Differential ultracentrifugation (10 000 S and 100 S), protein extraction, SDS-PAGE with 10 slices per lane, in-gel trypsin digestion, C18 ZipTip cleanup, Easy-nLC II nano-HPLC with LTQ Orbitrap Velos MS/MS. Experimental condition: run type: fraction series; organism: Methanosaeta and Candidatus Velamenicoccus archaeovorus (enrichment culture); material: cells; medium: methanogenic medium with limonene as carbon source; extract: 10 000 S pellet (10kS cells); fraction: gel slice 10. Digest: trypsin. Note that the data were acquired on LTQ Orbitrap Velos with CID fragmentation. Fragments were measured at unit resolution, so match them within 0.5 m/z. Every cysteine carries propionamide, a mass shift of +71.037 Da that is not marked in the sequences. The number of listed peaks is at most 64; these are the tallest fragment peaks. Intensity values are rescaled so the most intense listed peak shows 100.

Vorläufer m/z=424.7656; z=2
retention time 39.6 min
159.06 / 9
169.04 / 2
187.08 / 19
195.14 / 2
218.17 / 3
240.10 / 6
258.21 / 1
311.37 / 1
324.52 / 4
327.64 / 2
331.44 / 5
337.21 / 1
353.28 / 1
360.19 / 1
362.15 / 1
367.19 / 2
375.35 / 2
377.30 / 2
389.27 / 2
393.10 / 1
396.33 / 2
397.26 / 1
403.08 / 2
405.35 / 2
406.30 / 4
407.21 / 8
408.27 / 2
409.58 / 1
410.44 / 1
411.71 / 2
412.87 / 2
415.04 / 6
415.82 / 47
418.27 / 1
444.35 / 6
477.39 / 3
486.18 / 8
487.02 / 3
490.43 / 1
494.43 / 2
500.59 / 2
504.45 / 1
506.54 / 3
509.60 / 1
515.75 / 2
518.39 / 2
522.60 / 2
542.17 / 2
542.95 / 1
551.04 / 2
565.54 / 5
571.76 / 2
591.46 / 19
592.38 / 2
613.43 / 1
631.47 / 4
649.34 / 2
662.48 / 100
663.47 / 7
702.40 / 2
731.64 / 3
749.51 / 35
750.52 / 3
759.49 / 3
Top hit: VSAFILAK (firm, 99%)
Mods: none; Molecular formula: C41H69N9O10; Calculated mass: 847.5167 Da; Precursor error: -0.1 ppm; Share of listed intensity explained: 72%; Cleavages seen: 6 of 7; Measured neutral mass: 847.517 Da
Fragment assignments:
159.06 / 9 [a2]
169.04 / 2 [unknown]
187.08 / 19 [b2]
195.14 / 2 [unknown]
218.17 / 3 [y2]
240.10 / 6 [b3-H2O]
258.21 / 1 [unknown]
311.37 / 1 [unknown]
324.52 / 4 [unknown]
327.64 / 2 [unknown]
331.44 / 5 [unknown]
337.21 / 1 [unknown]
353.28 / 1 [unknown]
360.19 / 1 [unknown]
362.15 / 1 [unknown]
367.19 / 2 [unknown]
375.35 / 2 [y7++]
377.30 / 2 [a4]
389.27 / 2 [unknown]
393.10 / 1 [unknown]
396.33 / 2 [unknown]
397.26 / 1 [unknown]
403.08 / 2 [unknown]
405.35 / 2 [unknown]
406.30 / 4 [unknown]
407.21 / 8 [unknown]
408.27 / 2 [unknown]
409.58 / 1 [unknown]
410.44 / 1 [unknown]
411.71 / 2 [unknown]
412.87 / 2 [unknown]
415.04 / 6 [unknown]
415.82 / 47 [p-H2O++]
418.27 / 1 [unknown]
444.35 / 6 [y4]
477.39 / 3 [unknown]
486.18 / 8 [unknown]
487.02 / 3 [unknown]
490.43 / 1 [unknown]
494.43 / 2 [unknown]
500.59 / 2 [unknown]
504.45 / 1 [unknown]
506.54 / 3 [unknown]
509.60 / 1 [unknown]
515.75 / 2 [unknown]
518.39 / 2 [unknown]
522.60 / 2 [unknown]
542.17 / 2 [unknown]
542.95 / 1 [unknown]
551.04 / 2 [unknown]
565.54 / 5 [unknown]
571.76 / 2 [unknown]
591.46 / 19 [y5]
592.38 / 2 [y5 isotope]
613.43 / 1 [unknown]
631.47 / 4 [b6]
649.34 / 2 [unknown]
662.48 / 100 [y6]
663.47 / 7 [y6 isotope]
702.40 / 2 [b7]
731.64 / 3 [y7-H2O]
749.51 / 35 [y7]
750.52 / 3 [y7 isotope]
759.49 / 3 [unknown]